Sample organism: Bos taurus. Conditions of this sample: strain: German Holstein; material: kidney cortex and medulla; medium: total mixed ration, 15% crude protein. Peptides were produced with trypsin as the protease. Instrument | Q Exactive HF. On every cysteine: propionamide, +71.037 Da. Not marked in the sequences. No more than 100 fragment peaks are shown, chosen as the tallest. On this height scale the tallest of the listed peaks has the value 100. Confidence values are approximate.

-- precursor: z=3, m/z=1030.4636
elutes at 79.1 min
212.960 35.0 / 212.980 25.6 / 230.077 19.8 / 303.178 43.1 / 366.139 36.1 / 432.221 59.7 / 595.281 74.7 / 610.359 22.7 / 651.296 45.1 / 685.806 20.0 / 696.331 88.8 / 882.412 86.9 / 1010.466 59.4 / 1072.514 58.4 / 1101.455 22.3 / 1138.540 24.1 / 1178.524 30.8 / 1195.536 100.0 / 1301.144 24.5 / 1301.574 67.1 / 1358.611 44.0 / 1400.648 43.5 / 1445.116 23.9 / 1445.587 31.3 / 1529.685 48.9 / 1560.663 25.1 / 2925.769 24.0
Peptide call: VTWDDRWINDVEDSYGQQWTYEQR [high, 99%]
Chemical formula: C137H189N37O46; Calculated monoisotopic mass: 3088.3587 Da; Mass error: +3.3 ppm; Intensity explained: 80%; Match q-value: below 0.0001
Peak identities:
230.077 int ND
303.178 y2
432.221 y3
595.281 y4
651.296 b10 2+
696.331 y5
882.412 y6
1010.466 y7
1072.514 b8
1138.540 y8
1178.524 y9-NH3
1195.536 y9
1301.574 b10
1358.611 y10
1400.648 b11
1445.116 y22 2+
1529.685 b12
1560.663 y12